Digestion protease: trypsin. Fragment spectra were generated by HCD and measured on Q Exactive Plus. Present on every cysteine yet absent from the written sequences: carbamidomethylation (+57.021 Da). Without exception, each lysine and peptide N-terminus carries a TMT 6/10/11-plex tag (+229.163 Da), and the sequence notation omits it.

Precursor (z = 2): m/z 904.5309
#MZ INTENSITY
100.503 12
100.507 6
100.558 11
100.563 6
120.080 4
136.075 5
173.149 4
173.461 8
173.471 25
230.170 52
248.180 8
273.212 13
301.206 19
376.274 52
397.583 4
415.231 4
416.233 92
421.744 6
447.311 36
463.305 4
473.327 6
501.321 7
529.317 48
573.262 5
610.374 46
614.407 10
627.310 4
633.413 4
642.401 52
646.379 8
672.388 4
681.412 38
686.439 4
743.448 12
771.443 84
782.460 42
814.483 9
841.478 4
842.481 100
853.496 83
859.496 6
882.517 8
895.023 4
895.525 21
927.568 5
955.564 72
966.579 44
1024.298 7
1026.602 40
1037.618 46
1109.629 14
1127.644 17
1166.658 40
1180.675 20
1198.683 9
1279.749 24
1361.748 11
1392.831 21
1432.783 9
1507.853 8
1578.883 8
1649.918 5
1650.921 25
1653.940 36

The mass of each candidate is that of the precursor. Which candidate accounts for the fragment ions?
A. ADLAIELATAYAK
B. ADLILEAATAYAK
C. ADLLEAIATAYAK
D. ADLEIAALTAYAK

(C)

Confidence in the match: 0.99
Interpreted peaks: 376.274 = y1, 447.311 = y2, 610.374 = y3, 681.412 = y4, 782.460 = y5, 853.496 = y6, 966.579 = y7, 1037.618 = y8, 1166.658 = y9, 1279.749 = y10, 1392.831 = y11, 1507.853 = y12, 301.206 = b1, 416.233 = b2, 529.317 = b3, 642.401 = b4, 771.443 = b5, 842.481 = b6, 955.564 = b7, 1026.602 = b8, 1127.644 = b9, 1198.683 = b10, 1361.748 = b11, 1432.783 = b12, 1109.629 = b9-H2O, 1180.675 = b10-H2O, 273.212 = a1, 501.321 = a3, 614.407 = a4, 743.448 = a5, 814.483 = a6, 927.568 = a7, 895.525 = parent-H2O++, 136.075 = immonium Y, 230.170 = tag ion